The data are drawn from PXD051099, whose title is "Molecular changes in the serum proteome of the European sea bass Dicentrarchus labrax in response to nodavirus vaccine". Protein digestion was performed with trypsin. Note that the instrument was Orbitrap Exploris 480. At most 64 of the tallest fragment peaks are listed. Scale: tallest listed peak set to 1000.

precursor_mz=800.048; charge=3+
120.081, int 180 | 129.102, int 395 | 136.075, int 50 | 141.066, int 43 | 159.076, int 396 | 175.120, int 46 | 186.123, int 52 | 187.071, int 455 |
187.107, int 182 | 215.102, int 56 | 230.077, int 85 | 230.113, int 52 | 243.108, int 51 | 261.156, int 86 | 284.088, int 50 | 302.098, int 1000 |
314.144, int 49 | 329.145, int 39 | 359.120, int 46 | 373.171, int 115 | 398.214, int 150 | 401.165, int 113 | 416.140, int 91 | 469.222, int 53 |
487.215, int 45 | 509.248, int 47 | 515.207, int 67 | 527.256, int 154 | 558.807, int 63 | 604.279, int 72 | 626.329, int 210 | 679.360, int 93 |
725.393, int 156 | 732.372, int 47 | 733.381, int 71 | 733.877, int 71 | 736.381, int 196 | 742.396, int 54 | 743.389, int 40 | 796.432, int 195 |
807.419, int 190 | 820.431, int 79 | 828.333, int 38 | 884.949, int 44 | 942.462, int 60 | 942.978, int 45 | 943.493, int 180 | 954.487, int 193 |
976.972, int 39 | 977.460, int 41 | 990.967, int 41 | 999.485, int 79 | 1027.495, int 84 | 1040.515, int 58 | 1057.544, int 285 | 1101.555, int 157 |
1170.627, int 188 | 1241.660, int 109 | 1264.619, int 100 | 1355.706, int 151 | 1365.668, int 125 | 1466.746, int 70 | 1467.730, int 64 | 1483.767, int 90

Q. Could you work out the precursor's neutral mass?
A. It comes to 2397.122 Da, via (m/z − 1.00728) × 3.

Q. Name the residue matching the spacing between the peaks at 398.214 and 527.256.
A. The gap equals 129.042 and corresponds to glutamate (E), which has a residue mass of 129.043.

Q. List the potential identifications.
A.
* DADVNDEGVQNALNFAVVEHNK: 0.99

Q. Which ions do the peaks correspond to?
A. {"261.16": "y2", "398.21": "y3", "527.26": "y4", "626.33": "y5", "725.39": "y6", "796.43": "y7", "943.49": "y8", "1057.54": "y9", "1170.63": "y10", "1241.66": "y11", "1355.71": "y12", "1483.77": "y13", "742.40": "y13++", "820.43": "y15++", "884.95": "y16++", "942.46": "y17++", "999.49": "y18++", "187.07": "b2", "302.10": "b3", "401.17": "b4", "515.21": "b5", "129.10": "y1-H2O", "509.25": "y4-H2O", "1040.52": "y9-NH3", "1466.75": "y13-NH3", "733.38": "y13-H2O++", "733.88": "y13-NH3++", "990.97": "y18-NH3++", "284.09": "b3-H2O", "159.08": "a2", "373.17": "a4", "487.22": "a5", "187.11": "int DV-CO", "215.10": "int DV", "230.08": "int ND", "243.11": "int QN", "314.14": "int QNA", "329.15": "int DVN", "359.12": "int NDE", "416.14": "int NDEG", "120.08": "immonium F"}

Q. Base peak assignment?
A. m/z 302.098, ion b3, the first 3 residues (DAD), charge 1+.

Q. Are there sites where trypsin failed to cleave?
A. None.